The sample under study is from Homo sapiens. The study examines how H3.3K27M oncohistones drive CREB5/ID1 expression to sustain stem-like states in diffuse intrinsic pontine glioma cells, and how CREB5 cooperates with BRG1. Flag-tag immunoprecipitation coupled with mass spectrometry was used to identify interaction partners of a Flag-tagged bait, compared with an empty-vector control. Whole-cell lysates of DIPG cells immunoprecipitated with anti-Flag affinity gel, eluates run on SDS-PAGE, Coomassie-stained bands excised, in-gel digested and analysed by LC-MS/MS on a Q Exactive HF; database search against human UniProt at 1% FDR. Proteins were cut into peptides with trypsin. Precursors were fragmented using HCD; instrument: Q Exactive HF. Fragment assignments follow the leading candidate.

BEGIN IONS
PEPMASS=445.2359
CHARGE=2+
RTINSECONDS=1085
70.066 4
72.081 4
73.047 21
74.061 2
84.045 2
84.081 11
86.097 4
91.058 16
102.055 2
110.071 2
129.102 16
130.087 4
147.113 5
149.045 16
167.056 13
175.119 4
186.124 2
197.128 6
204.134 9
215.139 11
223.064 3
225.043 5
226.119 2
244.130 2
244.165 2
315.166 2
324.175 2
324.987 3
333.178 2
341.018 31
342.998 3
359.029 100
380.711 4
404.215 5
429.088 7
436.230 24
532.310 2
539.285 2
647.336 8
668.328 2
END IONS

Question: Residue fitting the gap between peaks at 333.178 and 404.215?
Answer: Gap of 71.037 observed, consistent with residue mass 71.037 for alanine (A).

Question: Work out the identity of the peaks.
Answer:
p-H2O++: 436.230
y1-H2O: 129.102
immonium K-NH3: 84.081
a2: 215.139
y2: 204.134
y6: 647.336
y1: 147.113
y4: 404.215
immonium L/I: 86.097
y1-NH3: 130.087
y7++: 380.711
a1: 102.055
y2-H2O: 186.124
b5-H2O: 539.285
y6++: 324.175
b6-H2O: 668.328
y3: 333.178
y5: 532.310
y3-H2O: 315.166
immonium E-H2O: 84.045

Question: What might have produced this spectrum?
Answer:
1. EIDKAEGK - 0.99

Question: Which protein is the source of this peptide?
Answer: Splicing factor 3A subunit 2 (SF3A2, Q15428), residues 187 to 194.

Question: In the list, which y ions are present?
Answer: y1, y2, y3, y4, y5, y6 and y7.